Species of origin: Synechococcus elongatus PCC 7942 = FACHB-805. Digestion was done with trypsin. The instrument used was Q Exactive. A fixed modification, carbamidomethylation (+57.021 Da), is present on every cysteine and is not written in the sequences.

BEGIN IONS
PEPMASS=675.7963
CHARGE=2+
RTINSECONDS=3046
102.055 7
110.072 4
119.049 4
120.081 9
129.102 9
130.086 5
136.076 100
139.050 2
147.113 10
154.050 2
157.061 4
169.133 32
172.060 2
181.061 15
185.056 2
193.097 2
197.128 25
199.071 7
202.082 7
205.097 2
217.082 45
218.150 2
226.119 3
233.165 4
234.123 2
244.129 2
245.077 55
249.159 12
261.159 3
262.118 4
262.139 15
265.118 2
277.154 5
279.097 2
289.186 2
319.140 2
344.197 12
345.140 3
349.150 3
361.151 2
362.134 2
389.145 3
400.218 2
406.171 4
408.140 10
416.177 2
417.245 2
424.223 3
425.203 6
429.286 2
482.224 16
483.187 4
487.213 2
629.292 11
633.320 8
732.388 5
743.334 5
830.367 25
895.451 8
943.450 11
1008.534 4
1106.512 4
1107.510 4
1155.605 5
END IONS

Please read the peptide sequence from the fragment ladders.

Precursor: m/z 675.7963; charge: 2+; neutral mass: 1349.578 Da.

For the y series, read from the C-terminus and start from water plus a proton (19.018):
y1 147.113: +128.095 = K
y2 262.139: +115.026 = D
y3 425.203: +163.064 = Y
y4 482.224: +57.021 = G
y5 629.292: +147.068 = F
y6 743.334: +114.042 = N
y7 830.367: +87.033 = S
y8 943.450: +113.083 = L/I
y9 1106.512: +163.062 = Y
Step from the final y ion to the whole peptide (MH+): 244.07 = a mass that would fit D + E, or M(+15.99) + P

b fragments, read from the N-terminus, starting with one proton (1.007):
b2 245.077: +244.070 = a mass that would fit D + E, or M(+15.99) + P
b3 408.140: +163.063 = Y

That gives <gap 244.070>YLSNFGYDK; these steps do not settle the rest. L stands for leucine or isoleucine, which have the same mass.

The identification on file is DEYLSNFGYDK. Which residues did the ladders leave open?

244.070: DE, 244.070 by calculation
Peptide mass: 1349.578 Da (calculated).

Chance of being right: 99%
Ions assigned: imm(E) = 102.06, imm(F) = 120.08, y1-H2O = 129.10, y1-NH3 = 130.09, imm(Y) = 136.08, y1 = 147.11, internal SN = 202.08, internal FG = 205.10, a2 = 217.08, internal NF-CO = 234.12, y2-H2O = 244.13, b2 = 245.08, internal YL-CO = 249.16, internal NF = 262.12, y2 = 262.14, internal YL = 277.15, internal YD = 279.10, internal NFG = 319.14, internal SNF = 349.15, internal SNFG = 406.17, b3 = 408.14, y3 = 425.20, y4 = 482.22, internal FGYD = 483.19, y5 = 629.29, y6 = 743.33, y7 = 830.37, y8 = 943.45, y9 = 1106.51, y9 13C = 1107.51